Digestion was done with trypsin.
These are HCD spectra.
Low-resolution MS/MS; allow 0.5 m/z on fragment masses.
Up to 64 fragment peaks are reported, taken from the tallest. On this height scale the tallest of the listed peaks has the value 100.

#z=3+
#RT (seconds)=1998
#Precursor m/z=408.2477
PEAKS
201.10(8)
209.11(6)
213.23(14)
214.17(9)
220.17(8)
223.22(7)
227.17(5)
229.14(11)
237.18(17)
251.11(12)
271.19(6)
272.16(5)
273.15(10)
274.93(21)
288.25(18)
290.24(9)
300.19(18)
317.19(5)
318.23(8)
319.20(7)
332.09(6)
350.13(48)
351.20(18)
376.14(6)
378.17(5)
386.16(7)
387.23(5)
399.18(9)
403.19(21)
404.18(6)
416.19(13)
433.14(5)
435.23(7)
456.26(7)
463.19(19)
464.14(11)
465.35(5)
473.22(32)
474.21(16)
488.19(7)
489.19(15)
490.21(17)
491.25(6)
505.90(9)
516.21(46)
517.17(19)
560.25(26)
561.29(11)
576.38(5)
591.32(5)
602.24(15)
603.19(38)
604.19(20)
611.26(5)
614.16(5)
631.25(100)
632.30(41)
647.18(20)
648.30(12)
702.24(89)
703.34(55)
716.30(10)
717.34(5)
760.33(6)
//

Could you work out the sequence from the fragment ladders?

The neutral mass calculated from the precursor m/z 408.2477 and charge 3+ is 1221.721 Da.

Here is the y series, read from the C-terminus and starting from water plus a proton (19.018):
y2 288.25: +269.23 = tentatively L/I + R, order unknown
y3 416.19: +127.94 = K/Q
y4 473.22: +57.03 = G
y5 560.25: +87.03 = S
y6 647.18: +86.93 = S
y7 760.33: +113.15 = L/I
The gap from the last y ion to the whole peptide (MH+) is 462.40, which corresponds to an unresolved gap

b series | from N-terminus | start H+ (1.007):
b2 213.23: +212.22 = tentatively D + P, or L/I + V, order unknown
b3 350.13: +136.90 = H
b4 463.19: +113.06 = L/I
b5 576.38: +113.19 = L/I

Result: <212.22>HLLSSG(K/Q)<269.23>, incomplete where a mass is shown. Read L as L or I.

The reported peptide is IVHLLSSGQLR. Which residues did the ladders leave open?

IV weighs 212.152, for the gap of 212.22.
LR weighs 269.185, for the gap of 269.23.
Its calculated mass is 1221.719 Da, and the precursor gives 1221.721.

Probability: 0.99
Annotation: [(213.23, "b2"), (237.18, "y4++"), (288.25, "y2"), (350.13, "b3"), (399.18, "y3-NH3"), (416.19, "y3"), (463.19, "b4"), (473.22, "y4"), (505.90, "y9++"), (560.25, "y5"), (561.29, "y5 13C"), (576.38, "b5"), (647.18, "y6"), (760.33, "y7")]